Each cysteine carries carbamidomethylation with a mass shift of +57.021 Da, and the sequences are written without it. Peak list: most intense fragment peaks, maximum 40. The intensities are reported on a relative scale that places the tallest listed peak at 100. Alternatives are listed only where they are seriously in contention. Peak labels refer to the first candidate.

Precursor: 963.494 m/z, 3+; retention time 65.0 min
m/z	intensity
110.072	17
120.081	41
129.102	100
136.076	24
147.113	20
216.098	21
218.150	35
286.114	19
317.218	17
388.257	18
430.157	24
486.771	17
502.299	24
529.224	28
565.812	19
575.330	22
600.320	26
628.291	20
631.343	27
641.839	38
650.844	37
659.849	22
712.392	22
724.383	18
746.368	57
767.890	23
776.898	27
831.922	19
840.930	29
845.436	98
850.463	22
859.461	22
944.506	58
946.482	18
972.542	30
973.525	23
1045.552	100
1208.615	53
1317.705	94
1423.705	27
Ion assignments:
110.072: imm. H
120.081: imm. F
129.102: y1-H2O
136.076: imm. Y
147.113: y1
216.098: int. SQ
218.150: y2
317.218: y3
388.257: y4
430.157: int. DENA
486.771: b8++
502.299: y5
565.812: b10++
575.330: b5
600.320: b11-H2O++
631.343: y6
650.844: b12-H2O++
659.849: b12++
712.392: b6
724.383: b13-H2O++
746.368: y7
767.890: b14-H2O++
776.898: b14++
831.922: b15-H2O++
840.930: b15++
845.436: y8
859.461: b7
944.506: y9
972.542: b8
1045.552: y10
1208.615: y11
1423.705: y13
Best match: [Acetyl]-GKPIHHFLGTSTFSQYTVVDENAVAK 0.99
PTMs: acetylation on the N-terminus
Molecular formula: C131H198N34O40
Species: Homo sapiens
Observed mass: 2887.460 Da
Order not shown by the fragments: G1-H5, G9-T10, S11-T12

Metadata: Organism: Homo sapiens. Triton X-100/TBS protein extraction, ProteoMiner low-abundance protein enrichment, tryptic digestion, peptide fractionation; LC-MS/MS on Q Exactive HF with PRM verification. The sample: material: liver tissue; method: LC-MS/MS, Q Exactive HF. Peptides were produced with trypsin as the protease. Note that fragmentation was by HCD.